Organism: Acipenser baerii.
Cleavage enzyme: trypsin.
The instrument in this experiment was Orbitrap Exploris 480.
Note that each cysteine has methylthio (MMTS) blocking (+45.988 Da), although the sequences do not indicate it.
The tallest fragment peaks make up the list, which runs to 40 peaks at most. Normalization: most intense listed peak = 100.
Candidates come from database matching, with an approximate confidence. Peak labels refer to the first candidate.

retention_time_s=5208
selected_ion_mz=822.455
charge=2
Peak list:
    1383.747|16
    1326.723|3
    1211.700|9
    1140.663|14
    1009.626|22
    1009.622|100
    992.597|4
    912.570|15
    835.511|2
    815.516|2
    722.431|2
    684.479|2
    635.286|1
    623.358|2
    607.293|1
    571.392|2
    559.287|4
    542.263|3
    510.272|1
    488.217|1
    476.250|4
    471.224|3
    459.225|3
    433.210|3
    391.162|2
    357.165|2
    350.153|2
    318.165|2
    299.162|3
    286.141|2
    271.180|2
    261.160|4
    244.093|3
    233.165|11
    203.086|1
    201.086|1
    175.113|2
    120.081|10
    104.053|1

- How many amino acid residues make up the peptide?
  It contains 15 residues.

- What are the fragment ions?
  571.392 [y5] | 684.479 [y6] | 815.516 [y7] | 912.570 [y8] | 1009.622 [y9] | 1140.663 [y10] | 1211.700 [y11] | 1326.723 [y12] | 1383.747 [y13] | 261.160 [b2] | 433.210 [b4] | 635.286 [b6] | 992.597 [y9-NH3] | 233.165 [a2] | 607.293 [a6] | 203.086 [internal AM] | 244.093 [internal GDA] | 286.141 [internal LGD] | 510.272 [internal PPMLA] | 623.358 [internal PPMLAL] | 104.053 [imm(M)] | 120.081 [imm(F)]

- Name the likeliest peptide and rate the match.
  FLGDAMPPMLALVLR
Confidence in the match: 0.99

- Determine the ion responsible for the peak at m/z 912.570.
  m/z 912.570 represents y8, namely the last 8 residues (PMLALVLR), charge 1+.

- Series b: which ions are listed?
  b2, b4 and b6.

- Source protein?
  Guanylate cyclase (EOD39_8564, A0A662YZ26, Acipenser ruthenus), residues 2337 to 2351 (shared; other genes: 1).